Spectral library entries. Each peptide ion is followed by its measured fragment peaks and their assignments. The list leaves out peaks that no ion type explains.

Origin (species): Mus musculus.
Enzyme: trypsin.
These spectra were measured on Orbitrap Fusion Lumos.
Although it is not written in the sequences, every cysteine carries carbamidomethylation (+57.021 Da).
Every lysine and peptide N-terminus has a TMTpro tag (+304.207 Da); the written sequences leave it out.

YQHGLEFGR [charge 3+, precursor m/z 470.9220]
101.072 8 immonium Q
110.072 100 immonium H
112.087 5 immonium R-NH3
120.082 9 immonium F
136.076 12 immonium Y
143.119 6 int GL-CO
158.094 9 y1-NH3
167.094 2 int HG-CO
171.114 8 int GL
175.120 18 y1
195.089 6 int HG
215.115 8 y2-NH3
232.142 5 y2
300.156 3 int GLE
305.217 8 whole tag
362.183 7 y3-NH3
367.206 5 b3 2+
379.211 17 y3
395.713 8 b4 2+
408.217 3 y7 2+
440.285 11 a1
468.280 33 b1
508.254 10 y4
516.775 3 b6 2+
568.346 8 a2
596.339 36 b2
621.339 12 y5
660.350 2 y6-H2O
678.358 45 y6
815.418 13 y7
926.453 3 y8-NH3
943.482 3 y8
Confidence: 0.99